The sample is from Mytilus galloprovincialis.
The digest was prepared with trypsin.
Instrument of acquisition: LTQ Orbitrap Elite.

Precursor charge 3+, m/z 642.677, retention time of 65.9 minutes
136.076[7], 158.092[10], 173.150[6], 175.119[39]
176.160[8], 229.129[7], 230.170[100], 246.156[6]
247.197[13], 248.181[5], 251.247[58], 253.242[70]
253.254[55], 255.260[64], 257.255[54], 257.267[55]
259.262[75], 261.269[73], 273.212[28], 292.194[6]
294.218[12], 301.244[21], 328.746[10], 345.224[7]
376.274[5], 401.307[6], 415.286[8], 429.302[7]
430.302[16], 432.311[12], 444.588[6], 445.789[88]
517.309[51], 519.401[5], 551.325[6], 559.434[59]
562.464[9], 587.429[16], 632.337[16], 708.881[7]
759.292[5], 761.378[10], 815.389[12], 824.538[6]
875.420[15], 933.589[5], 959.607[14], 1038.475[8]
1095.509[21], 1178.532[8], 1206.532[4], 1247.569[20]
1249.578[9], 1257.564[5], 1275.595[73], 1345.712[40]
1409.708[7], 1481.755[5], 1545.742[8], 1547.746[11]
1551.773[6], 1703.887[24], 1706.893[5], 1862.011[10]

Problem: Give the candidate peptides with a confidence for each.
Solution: [TMT6plex]-K[TMT6plex]PM[Oxidation]GYNEDATVAR (near certain, 99%)

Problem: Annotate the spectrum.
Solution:
mz,ion
136.08,imm(Y)
158.09,y1-17
175.12,y1
229.13,y2-17
230.17,intact tag
246.16,y2
294.22,b1(2+)
345.22,y3
517.31,y5
559.43,a1
587.43,b1
632.34,y6
761.38,y7
824.54,b4-64
875.42,y8
1038.48,y9
1095.51,y10
1275.60,y12-64
1345.71,b8-64
1409.71,b8

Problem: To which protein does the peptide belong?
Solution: ER membrane protein complex subunit 4 (MGAL_10B035208, A0A8B6EDA1), residues 34 to 46.

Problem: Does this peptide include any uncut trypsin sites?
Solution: None were missed.